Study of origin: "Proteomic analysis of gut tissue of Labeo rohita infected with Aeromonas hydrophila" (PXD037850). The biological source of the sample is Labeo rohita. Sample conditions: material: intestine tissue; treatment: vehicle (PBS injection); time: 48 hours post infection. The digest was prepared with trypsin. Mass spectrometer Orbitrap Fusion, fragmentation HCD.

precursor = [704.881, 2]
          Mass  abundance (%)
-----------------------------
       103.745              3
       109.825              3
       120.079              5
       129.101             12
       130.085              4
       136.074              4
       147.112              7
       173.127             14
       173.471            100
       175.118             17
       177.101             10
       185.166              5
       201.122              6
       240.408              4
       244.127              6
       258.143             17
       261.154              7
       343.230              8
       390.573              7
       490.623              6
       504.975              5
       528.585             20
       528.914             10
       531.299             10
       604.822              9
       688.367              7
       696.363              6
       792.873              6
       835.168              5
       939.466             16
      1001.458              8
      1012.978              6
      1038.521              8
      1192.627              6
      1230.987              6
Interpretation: SLGLVNHAVEQNK (high)
Mods: none | Calculated mass: 1407.7470 Da | Explained intensity: 32% | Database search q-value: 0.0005 | Protein: Methylglutaconyl-mitochondrial (ROHU_010417, A0A498LUF6) | Position in protein: 166-178 | Species: Labeo rohita | Neutral mass: 1407.747 Da | Stretches of unproven order: S1-L2, N6-H7, A8-Q11
Identified fragments: y1-H2O 129.101; y1-NH3 130.085; y1 147.112; a2 173.127; b2 201.122; y2-NH3 244.127; b3 258.143; y2 261.154; y11²⁺ 604.822; y6 688.367; precursor-NH3²⁺ 696.363; y8 939.466; y9 1038.521